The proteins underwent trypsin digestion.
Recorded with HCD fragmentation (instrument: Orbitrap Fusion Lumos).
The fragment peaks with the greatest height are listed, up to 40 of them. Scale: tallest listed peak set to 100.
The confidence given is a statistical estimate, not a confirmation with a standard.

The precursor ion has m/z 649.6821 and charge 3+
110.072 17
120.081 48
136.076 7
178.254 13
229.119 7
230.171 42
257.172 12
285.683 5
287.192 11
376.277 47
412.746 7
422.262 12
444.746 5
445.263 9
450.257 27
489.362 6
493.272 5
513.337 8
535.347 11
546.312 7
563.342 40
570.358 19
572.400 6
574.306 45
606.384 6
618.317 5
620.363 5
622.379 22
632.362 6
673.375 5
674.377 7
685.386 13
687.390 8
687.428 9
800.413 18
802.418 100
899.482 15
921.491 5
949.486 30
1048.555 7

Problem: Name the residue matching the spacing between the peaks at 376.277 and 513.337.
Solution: A residue mass of 137.059, that of histidine (H), matches the observed gap of 137.060.

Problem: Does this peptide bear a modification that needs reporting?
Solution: Yes - a TMT 6/10/11-plex tag on the N-terminus and a TMT 6/10/11-plex tag on K14.

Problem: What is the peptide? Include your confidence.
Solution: [TMT6plex]-GSAEIDFVVDDGHK[TMT6plex], 99%

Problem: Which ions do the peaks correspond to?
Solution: 802.42 is b6, 120.08 is immonium F, 376.28 is y1, 574.31 is b4, 230.17 is tag ion, 949.49 is b7, 570.36 is y3, 800.41 is y5, 110.07 is immonium H, 899.48 is y6, 685.39 is y4, 257.17 is y2++, 287.19 is b1, 445.26 is b3, 513.34 is y2, 687.39 is b5, 546.31 is a4, 1048.56 is b8, 229.12 is int. ID, 285.68 is y3++, 921.49 is a7